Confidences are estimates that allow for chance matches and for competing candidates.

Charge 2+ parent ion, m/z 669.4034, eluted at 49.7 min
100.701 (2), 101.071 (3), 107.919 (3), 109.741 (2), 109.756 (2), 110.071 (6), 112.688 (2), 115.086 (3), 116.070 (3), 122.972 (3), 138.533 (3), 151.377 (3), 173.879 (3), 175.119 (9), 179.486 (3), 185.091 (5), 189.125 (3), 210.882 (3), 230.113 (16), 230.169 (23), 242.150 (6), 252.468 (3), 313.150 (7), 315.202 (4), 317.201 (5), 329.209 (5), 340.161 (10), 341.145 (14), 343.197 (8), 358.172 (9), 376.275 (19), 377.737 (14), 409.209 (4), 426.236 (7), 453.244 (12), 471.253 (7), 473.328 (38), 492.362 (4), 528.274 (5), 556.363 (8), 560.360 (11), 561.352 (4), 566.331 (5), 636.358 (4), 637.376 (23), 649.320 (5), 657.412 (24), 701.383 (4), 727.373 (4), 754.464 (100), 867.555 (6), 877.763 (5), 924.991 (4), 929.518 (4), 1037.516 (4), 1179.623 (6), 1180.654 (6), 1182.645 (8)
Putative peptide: QTGAILPPSPK[TMT6plex]
Reliability: very strong
Precursor error: +0.4 ppm
Share of listed intensity explained: 64%
Bonds covered: 8 of 10
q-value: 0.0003
Protein match: Dihydrolipoamide acetyltransferase component of pyruvate dehydrogenase complex (DBT, A0ABI7YYP4)
Position in protein: 219-229
Measured neutral mass: 1336.792 Da
Stretches of unproven order: Q1-T2, G3-A4
Identified fragments:
100.701 2 ?
101.071 3 a1
107.919 3 ?
109.741 2 ?
109.756 2 ?
110.071 6 ?
112.688 2 ?
115.086 3 ?
116.070 3 ?
122.972 3 ?
138.533 3 ?
151.377 3 ?
173.879 3 ?
175.119 9 ?
179.486 3 ?
185.091 5 internal PS
189.125 3 ?
210.882 3 ?
230.113 16 b2
230.169 23 cleaved tag
242.150 6 internal GAI
252.468 3 ?
313.150 7 ?
315.202 4 ?
317.201 5 ?
329.209 5 ?
340.161 10 b4-H2O
341.145 14 b4-NH3
343.197 8 internal TGAI
358.172 9 b4
376.275 19 y1
377.737 14 y5²⁺
409.209 4 ?
426.236 7 ?
453.244 12 b5-H2O
471.253 7 b5
473.328 38 y2
492.362 4 ?
528.274 5 ?
556.363 8 ?
560.360 11 y3
561.352 4 ?
566.331 5 b6-H2O
636.358 4 ?
637.376 23 ?
649.320 5 ?
657.412 24 y4
701.383 4 ?
727.373 4 ?
754.464 100 y5
867.555 6 y6
877.763 5 ?
924.991 4 ?
929.518 4 ?
1037.516 4 ?
1179.623 6 ?
1180.654 6 ?
1182.645 8 ?

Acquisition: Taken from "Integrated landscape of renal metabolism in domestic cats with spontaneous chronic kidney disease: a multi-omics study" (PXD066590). Organism of origin: Felis catus. Recorded for this sample: material: kidney cortex. The sample was digested using trypsin. Tandem mass spectra were obtained on Orbitrap Fusion Lumos.